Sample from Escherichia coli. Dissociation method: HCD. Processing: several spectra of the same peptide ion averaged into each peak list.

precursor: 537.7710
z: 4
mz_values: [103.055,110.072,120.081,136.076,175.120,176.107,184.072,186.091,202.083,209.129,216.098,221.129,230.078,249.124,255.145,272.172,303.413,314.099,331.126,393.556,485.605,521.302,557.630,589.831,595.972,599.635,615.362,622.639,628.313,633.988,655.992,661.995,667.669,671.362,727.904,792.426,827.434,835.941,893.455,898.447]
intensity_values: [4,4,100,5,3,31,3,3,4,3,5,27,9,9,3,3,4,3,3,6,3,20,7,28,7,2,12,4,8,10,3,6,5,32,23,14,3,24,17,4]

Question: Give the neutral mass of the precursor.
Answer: Taking the proton mass 1.00728 off the m/z and then multiplying by 4 gives 2147.055 Da.

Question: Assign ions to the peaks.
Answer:
* 110.07 = Imm-H
* 120.08 = Imm-F
* 136.08 = Imm-Y
* 175.12 = y(1)
* 202.08 = ND-CO internal
* 216.10 = TN internal
* 221.13 = a(2)
* 230.08 = ND internal
* 249.12 = b(2)
* 255.15 = y(2)-NH3
* 272.17 = y(2)
* 331.13 = TND internal
* 393.56 = y(10)^3
* 485.61 = y(12)^3
* 521.30 = y(9)^2
* 557.63 = y(14)^3
* 589.83 = y(10)^2
* 595.97 = y(15)^3
* 615.36 = y(5)
* 633.99 = y(16)^3
* 667.67 = y(17)^3
* 671.36 = y(11)^2
* 727.90 = y(12)^2
* 792.43 = y(13)^2
* 827.43 = y(14)-NH3^2
* 835.94 = y(14)^2
* 893.46 = y(15)^2

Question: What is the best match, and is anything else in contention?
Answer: FTNDSELYHGNRVPFVPR
How sure: 99%

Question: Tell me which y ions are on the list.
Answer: y1, y2, y5, y9, y10, y11, y12, y13, y14, y15, y16 and y17.

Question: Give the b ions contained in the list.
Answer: b2.

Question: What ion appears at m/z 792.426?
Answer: What appears at m/z 792.426 is y(13)^2, namely the last 13 residues (ELYHGNRVPFVPR), charge 2+.